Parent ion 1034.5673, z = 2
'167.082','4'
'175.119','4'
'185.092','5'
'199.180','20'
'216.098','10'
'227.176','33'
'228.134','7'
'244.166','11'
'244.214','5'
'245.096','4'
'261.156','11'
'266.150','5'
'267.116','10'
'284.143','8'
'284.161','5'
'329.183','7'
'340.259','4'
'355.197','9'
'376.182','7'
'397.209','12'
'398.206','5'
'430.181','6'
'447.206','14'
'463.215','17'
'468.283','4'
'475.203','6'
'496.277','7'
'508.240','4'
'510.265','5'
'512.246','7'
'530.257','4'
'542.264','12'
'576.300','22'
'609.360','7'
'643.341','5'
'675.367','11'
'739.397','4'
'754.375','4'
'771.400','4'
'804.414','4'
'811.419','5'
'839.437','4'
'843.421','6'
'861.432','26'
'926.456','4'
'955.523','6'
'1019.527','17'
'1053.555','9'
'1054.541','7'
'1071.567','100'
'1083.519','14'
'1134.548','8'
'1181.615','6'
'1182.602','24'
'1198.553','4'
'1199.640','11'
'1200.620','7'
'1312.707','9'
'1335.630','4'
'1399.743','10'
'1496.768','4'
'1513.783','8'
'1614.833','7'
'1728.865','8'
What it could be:
* LLINTNSLQPLGEVLSDNK	99%
Formula: C90H154N24O31
Monoisotopic mass: 2067.1212 Da
Precursor mass error: -0.5 ppm
Bonds covered: 14 of 18
Peak annotations:
'167.082','4' none
'175.119','4' none
'185.092','5' none
'199.180','20' a2
'216.098','10' internal-NT
'227.176','33' b2
'228.134','7' internal-IN
'244.166','11' none
'244.214','5' none
'245.096','4' none
'261.156','11' y2
'266.150','5' none
'267.116','10' none
'284.143','8' none
'284.161','5' none
'329.183','7' internal-INT
'340.259','4' b3
'355.197','9' none
'376.182','7' y3
'397.209','12' internal-PLGE
'398.206','5' none
'430.181','6' none
'447.206','14' none
'463.215','17' y4
'468.283','4' none
'475.203','6' none
'496.277','7' internal-PLGEV
'508.240','4' none
'510.265','5' none
'512.246','7' none
'530.257','4' none
'542.264','12' none
'576.300','22' y5
'609.360','7' internal-PLGEVL
'643.341','5' none
'675.367','11' y6
'739.397','4' b7-NH3
'754.375','4' none
'771.400','4' none
'804.414','4' y7
'811.419','5' none
'839.437','4' none
'843.421','6' y8-H2O
'861.432','26' y8
'926.456','4' none
'955.523','6' none
'1019.527','17' none
'1053.555','9' y10-H2O
'1054.541','7' y10-NH3
'1071.567','100' y10
'1083.519','14' none
'1134.548','8' none
'1181.615','6' y11-H2O
'1182.602','24' y11-NH3
'1198.553','4' none
'1199.640','11' none
'1200.620','7' none
'1312.707','9' y12
'1335.630','4' none
'1399.743','10' y13
'1496.768','4' y14-NH3
'1513.783','8' y14
'1614.833','7' y15
'1728.865','8' y16

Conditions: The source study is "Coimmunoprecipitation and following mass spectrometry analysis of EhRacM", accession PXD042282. Species sampled: Entamoeba histolytica HM-1:IMSS. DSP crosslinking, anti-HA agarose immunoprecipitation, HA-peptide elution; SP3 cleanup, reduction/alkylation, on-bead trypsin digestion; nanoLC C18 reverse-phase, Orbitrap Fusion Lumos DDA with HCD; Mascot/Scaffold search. Conditions of this sample: strain: HM-1:IMSS; material: trophozoites; genotype: HA-EhRacM overexpression; treatment: DSP crosslinking; medium: BIS medium; extract: anti-HA co-immunoprecipitation eluate. Digestion: trypsin. MS instrument: Orbitrap Fusion Lumos.